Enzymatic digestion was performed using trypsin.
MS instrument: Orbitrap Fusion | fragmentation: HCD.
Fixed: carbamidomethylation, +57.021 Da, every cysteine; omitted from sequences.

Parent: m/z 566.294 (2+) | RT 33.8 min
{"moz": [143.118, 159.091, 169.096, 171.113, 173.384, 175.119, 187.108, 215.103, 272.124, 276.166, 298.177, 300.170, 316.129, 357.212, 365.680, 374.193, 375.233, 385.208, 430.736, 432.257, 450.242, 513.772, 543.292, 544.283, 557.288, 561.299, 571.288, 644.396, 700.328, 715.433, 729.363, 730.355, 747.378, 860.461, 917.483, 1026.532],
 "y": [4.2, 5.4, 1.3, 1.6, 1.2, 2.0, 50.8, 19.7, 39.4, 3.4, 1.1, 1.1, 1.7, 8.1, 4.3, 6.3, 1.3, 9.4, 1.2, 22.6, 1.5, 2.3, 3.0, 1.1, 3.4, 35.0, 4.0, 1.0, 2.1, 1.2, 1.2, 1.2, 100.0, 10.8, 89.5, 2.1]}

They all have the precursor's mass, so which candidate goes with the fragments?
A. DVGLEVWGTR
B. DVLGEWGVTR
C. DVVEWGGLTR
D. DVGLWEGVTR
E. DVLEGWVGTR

Choice D (DVGLWEGVTR). b and y ion matches: 10 for A, 10 for B, 4 for C, 15 for D and 6 for E.

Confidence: 99%
Interpreted peaks: 143.118 = internal GL-CO; 159.091 = imm. W; 171.113 = internal GL; 175.119 = y1; 187.108 = a2; 215.103 = b2; 272.124 = b3; 276.166 = y2; 300.170 = internal LW; 316.129 = internal WE; 357.212 = a4; 365.680 = y6-NH3++; 374.193 = y6++; 375.233 = y3; 385.208 = b4; 430.736 = y7++; 432.257 = y4; 450.242 = y8-H2O++; 543.292 = y5-H2O; 557.288 = p-H2O++; 561.299 = y5; 571.288 = b5; 700.328 = b6; 729.363 = y6-H2O; 730.355 = y6-NH3; 747.378 = y6; 860.461 = y7; 917.483 = y8